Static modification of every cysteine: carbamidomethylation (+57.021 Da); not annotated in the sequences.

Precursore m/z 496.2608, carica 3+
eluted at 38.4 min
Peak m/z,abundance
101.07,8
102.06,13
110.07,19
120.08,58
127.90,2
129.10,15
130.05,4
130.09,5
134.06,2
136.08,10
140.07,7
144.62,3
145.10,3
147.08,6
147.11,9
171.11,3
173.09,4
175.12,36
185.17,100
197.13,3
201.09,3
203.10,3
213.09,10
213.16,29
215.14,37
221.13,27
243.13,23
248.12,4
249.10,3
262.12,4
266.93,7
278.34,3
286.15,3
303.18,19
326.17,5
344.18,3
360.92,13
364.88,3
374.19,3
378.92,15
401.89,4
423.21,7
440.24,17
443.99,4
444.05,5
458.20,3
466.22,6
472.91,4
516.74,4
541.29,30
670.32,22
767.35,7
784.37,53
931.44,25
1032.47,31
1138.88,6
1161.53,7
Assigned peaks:
  175.12 y1 +R
  303.18 y2 +Q
  440.24 y3 +H
  541.29 y4 +T
  670.32 y5 +E
  784.37 y6 +N
  931.44 y7 +F
  466.22 y7^2
  1032.47 y8 +T
  516.74 y8^2
  1161.53 y9 +E
  213.16 b2 +IV
  286.15 y2-17
  423.21 y3-17
  767.35 y6-17
  185.17 a2
  215.14 internal LE-28
  243.13 internal LE
  262.12 internal FN
  326.17 internal LET-18
  344.18 internal LET
  101.07 Q immonium
  102.06 E immonium
  110.07 H immonium
  120.08 F immonium
Top hit: IVLETFNETHQR [0.99]
Molecular formula: C65H103N19O21
Matched intensity: 74%
Cleavages seen: 10 of 11
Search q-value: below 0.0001
Protein match: Threonine ammonia-lyase (ilvA, A0A0B7GW96)
Protein positions: 369-380
Observed mass: 1485.761 Da

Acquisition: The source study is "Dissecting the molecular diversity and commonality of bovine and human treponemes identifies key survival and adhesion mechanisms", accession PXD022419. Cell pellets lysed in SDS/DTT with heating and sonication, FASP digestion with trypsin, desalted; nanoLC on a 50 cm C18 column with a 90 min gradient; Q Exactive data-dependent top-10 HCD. Recorded for this sample: material: cell pellet. Proteolysis: trypsin. The instrument in this experiment was Q Exactive.